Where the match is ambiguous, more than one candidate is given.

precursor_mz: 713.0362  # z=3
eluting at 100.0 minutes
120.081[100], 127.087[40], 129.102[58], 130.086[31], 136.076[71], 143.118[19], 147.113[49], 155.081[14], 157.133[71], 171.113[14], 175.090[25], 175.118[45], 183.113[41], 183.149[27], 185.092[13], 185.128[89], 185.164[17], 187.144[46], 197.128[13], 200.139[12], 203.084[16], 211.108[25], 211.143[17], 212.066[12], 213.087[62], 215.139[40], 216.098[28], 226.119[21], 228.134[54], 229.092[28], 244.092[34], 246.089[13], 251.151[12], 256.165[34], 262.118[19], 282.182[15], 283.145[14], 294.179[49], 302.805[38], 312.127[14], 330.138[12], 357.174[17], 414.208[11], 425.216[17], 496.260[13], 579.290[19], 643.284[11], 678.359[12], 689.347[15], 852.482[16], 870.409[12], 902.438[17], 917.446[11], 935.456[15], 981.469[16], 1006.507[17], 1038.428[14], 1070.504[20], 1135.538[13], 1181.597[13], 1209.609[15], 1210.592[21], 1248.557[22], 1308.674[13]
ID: LAAMNNTLVNNETTKDLFK
Estimated confidence: 0.90
Formula: C92H153N25O31S | Theoretical neutral mass: 2136.0885 Da | Mass error: -0.8 ppm | Intensity explained: 32% | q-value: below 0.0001 | Order taken from the database: L1-A2, M4-L8, N10-E12, T13-L17
Identified fragments:
* 147.113 = y1+
* 294.179 = y2+
* 852.482 = y7+
* 1209.609 = y10+
* 1308.674 = y11+
* 185.128 = b2+
* 256.165 = b3+
* 129.102 = y1-H2O+
* 130.086 = y1-NH3+
* 157.133 = a2+
* 330.138 = internal NNT
* 120.081 = immonium F

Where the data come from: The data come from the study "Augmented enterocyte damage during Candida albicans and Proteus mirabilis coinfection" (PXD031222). Organisms in this study: Candida albicans and Proteus mirabilis HI4320. Experimental condition: strain: HI4320; medium: KBM cell culture medium; treatment: none (unconditioned medium); time: 5 h. Digested with trypsin. Source instrument: Q Exactive HF.